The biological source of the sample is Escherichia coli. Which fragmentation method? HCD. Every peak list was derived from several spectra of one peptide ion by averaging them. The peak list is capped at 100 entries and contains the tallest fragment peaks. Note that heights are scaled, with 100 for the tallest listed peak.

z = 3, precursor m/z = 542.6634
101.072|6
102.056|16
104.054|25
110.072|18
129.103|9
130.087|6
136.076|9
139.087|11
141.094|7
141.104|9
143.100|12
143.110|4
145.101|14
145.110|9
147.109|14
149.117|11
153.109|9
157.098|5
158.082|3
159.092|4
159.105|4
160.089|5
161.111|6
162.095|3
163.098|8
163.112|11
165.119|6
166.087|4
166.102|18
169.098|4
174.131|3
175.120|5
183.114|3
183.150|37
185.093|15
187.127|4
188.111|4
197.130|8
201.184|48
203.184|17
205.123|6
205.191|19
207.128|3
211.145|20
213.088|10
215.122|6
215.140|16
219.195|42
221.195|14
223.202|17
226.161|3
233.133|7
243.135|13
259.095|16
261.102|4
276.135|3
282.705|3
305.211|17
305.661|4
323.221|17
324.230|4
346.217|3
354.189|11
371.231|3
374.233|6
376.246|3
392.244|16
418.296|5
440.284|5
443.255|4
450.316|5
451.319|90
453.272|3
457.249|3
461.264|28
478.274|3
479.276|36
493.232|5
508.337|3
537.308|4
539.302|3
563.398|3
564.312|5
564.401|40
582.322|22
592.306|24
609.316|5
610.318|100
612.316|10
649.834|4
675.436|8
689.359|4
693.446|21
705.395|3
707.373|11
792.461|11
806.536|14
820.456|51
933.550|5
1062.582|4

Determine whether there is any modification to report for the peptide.
Yes, this peptide carries an iTRAQ 8-plex tag on the N-terminus and an iTRAQ 8-plex tag on K9.

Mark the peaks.
102.056 (Imm-E), 104.054 (Imm-M), 183.150 (int. PI-CO), 211.145 (int. PI), 215.140 (int. IE-CO), 226.161 (y1++), 243.135 (int. IE), 282.705 (y2++), 305.211 (cleaved tag), 324.230 (int. PII), 392.244 (b1+), 451.319 (y1+), 453.272 (int. PIIE), 461.264 (b2-H2O+), 479.276 (b2+), 564.401 (y2+), 582.322 (a3+), 592.306 (b3-H2O+), 610.318 (b3+), 675.436 (y3-H2O+), 689.359 (b4-H2O+), 693.446 (y3+), 707.373 (b4+), 792.461 (a5+), 806.536 (y4+), 820.456 (b5+), 1062.582 (b7+)

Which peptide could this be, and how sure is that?
(itraq8)-SSMPIIELK(itraq8)
Match probability: 0.99

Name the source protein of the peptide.
NMN amidohydrolase-like protein YfaY (yfaY, P77808), residues 213 to 221.

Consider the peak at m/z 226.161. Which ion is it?
m/z 226.161 is assigned as y1++, that is, the last residue (K), charge 2+.

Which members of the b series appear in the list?
b1, b2, b3, b4, b5 and b7.